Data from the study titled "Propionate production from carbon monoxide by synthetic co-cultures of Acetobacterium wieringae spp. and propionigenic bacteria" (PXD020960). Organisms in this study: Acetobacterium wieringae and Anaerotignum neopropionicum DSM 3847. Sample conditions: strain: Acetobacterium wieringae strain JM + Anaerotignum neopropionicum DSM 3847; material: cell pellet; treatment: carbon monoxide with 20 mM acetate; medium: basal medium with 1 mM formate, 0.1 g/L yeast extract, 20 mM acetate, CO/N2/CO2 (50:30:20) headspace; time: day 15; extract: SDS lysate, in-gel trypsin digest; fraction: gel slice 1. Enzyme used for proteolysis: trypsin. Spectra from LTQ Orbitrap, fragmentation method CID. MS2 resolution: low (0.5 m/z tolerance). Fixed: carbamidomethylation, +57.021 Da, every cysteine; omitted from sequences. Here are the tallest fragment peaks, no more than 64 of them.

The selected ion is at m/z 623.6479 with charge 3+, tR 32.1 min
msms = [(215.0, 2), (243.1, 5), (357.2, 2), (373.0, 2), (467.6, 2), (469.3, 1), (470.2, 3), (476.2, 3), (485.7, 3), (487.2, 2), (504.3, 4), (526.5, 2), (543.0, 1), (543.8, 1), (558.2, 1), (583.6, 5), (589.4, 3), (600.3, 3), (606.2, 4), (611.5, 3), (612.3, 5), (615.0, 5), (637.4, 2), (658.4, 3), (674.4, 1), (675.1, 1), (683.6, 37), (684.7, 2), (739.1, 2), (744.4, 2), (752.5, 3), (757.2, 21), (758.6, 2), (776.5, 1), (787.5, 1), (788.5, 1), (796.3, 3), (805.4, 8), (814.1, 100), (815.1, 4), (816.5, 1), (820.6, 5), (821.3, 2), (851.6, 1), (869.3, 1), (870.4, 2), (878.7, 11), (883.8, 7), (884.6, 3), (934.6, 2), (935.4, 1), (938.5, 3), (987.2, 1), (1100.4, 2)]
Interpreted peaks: a_2 215.0; b_2 243.1; b_4-NH3 487.2; b_4 504.3; y_10++ 583.6; a_5 589.4; b_5-NH3 600.3; y_5 637.4; b_12-H2O++ 658.4; y_12++ 683.6; y_6 752.5; y_13++ 757.2; y_14++ 814.1; y_15++ 878.7; y_8 938.5
Rank 1: LENFISNLSVDTSHHR (confidence 99%)
Modifications: none
Calculated monoisotopic mass: 1867.9177 Da
Explained intensity: 69%
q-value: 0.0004
Source protein: Carbon monoxide dehydrogenase (cooS1_1, A0A1F2PE74)
Protein positions: 17-32
Protein's organism: Acetobacterium wieringae